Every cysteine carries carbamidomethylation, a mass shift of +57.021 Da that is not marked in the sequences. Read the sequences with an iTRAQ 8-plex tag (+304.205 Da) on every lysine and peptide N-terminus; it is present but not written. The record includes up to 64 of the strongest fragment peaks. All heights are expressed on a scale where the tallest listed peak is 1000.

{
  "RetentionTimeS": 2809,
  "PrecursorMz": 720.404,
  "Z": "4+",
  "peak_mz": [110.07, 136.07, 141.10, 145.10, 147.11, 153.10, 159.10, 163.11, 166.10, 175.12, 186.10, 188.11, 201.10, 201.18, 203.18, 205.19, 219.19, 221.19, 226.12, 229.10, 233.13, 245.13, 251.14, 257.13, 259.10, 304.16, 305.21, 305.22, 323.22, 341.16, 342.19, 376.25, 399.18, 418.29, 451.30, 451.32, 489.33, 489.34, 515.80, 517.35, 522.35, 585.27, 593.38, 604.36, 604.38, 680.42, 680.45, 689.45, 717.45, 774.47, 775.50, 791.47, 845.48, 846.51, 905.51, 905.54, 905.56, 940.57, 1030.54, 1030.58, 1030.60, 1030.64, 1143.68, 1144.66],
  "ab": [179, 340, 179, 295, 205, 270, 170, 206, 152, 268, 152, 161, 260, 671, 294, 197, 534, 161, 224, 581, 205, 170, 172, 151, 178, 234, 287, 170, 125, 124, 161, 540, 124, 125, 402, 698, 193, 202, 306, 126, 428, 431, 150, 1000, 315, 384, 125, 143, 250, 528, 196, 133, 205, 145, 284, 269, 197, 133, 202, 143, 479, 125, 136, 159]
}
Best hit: AIDLGAQGIVFPMIQDPQSAAK, probability 0.99
PTMs: only the fixed ones | Molecular formula: C115[13C]14H212N32[15N]2O37S | Monoisotopic mass: 2877.5884 Da | Precursor neutral mass: 2877.587 Da
Ion assignments: 342.19 [int(PMI)], 376.25 [b1], 451.32 [y1], 489.33 [b2], 522.35 [y2], 585.27 [int(PMIQD)], 593.38 [y3], 604.36 [b3], 680.42 [y4], 689.45 [a4], 717.45 [b4], 774.47 [b5], 791.47 [y5-NH3], 905.54 [y6], 1030.58 [b8], 1143.68 [b9]

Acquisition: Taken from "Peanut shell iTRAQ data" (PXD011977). Sample species: Arachis hypogaea. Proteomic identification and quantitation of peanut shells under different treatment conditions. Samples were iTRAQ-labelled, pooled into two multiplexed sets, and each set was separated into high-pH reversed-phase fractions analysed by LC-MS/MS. Conditions of this sample: run type: fraction series; material: shell; extract: high-pH reversed-phase peptide fraction; itraq channels: mixed treatment conditions. Protease: trypsin. Measurements were performed with TripleTOF 5600 as the instrument.